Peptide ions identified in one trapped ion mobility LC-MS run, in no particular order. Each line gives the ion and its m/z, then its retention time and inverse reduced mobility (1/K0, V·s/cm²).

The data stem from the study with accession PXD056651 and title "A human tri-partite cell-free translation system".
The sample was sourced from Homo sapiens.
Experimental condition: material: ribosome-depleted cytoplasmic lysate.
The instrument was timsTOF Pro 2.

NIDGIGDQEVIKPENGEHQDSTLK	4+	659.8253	49.4	0.934
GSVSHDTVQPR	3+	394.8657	10.3	0.708
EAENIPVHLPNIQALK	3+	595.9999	80.9	0.903
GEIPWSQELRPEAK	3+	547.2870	59.6	0.832
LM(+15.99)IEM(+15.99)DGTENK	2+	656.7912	26.6	0.931
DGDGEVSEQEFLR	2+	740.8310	56.7	0.972
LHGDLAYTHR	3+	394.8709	16.7	0.727
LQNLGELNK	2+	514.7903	36.7	0.851
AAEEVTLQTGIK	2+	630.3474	47.4	0.927
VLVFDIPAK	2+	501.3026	77.9	0.842
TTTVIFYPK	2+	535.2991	60.0	0.854
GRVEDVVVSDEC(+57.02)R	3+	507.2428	30.6	0.750
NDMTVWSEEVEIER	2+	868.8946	76.5	1.055
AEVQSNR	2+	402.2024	7.5	0.733
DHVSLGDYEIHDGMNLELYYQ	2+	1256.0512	90.2	1.287
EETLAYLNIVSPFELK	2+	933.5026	104.5	1.157
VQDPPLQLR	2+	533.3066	49.3	0.846
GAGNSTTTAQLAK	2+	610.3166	17.3	0.911
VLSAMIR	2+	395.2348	43.1	0.751
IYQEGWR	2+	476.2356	31.7	0.770
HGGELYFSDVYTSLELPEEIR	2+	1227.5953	100.5	1.353
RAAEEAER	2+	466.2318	4.4	0.773